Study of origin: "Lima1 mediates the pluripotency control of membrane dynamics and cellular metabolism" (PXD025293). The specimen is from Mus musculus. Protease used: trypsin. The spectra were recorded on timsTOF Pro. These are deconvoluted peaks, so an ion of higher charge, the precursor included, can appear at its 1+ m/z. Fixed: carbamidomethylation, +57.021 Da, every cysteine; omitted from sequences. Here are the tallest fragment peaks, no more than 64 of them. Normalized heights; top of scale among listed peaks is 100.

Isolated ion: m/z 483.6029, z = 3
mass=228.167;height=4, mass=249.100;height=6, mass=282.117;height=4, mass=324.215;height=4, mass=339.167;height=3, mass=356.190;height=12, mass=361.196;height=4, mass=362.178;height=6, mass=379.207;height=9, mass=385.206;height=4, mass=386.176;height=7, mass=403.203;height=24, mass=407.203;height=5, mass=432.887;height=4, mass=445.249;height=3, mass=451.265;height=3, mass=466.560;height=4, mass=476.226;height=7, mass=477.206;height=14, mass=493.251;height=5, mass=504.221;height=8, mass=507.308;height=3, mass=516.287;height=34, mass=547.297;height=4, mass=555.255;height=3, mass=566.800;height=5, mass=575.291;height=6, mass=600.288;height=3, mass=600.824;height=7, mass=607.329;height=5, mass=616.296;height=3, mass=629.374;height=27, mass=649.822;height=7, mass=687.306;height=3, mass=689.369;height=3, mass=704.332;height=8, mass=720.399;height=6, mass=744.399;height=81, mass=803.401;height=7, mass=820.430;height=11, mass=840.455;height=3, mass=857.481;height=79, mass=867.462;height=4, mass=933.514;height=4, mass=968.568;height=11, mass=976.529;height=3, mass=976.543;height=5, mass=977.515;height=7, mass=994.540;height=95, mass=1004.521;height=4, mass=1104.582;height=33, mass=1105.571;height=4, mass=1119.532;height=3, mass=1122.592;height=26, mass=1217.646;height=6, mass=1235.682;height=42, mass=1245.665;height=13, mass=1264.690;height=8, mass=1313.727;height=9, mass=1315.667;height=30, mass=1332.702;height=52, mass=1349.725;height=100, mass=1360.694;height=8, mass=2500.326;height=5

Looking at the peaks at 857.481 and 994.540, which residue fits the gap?
Observed 137.059, residue mass 137.059, matched to histidine (H).

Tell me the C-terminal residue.
Arginine, symbol R.

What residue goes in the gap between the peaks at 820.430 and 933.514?
Taking the difference yields 113.084, in agreement with leucine or isoleucine (L/I), residue mass 113.084.

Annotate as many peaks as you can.
403.203 → y3
516.287 → y4
629.374 → y5
744.399 → y6
857.481 → y7
994.540 → y8
1122.592 → y9
1235.682 → y10
1349.725 → y11
820.430 → b7
933.514 → b8
386.176 → y3-NH3
840.455 → y7-NH3
976.529 → y8-H2O
977.515 → y8-NH3
1104.582 → y9-H2O
1105.571 → y9-NH3
1332.702 → y11-NH3
575.291 → b5-NH3
803.401 → b7-NH3
356.190 → internal NLQ
379.207 → internal LQH
493.251 → internal NLQH

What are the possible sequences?
VNLQHLDLLNNR
Chance of being right: 0.99

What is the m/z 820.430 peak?
m/z 820.430 = b7; the first 7 residues (VNLQHLD), charge 1+.

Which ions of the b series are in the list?
b7 and b8.

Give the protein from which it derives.
Leucine-rich repeat-containing protein 59 (Lrrc59, Q922Q8), residues 85 to 96.

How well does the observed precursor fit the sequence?
The deviation from the calculated m/z of 483.6038 is -1.9 ppm.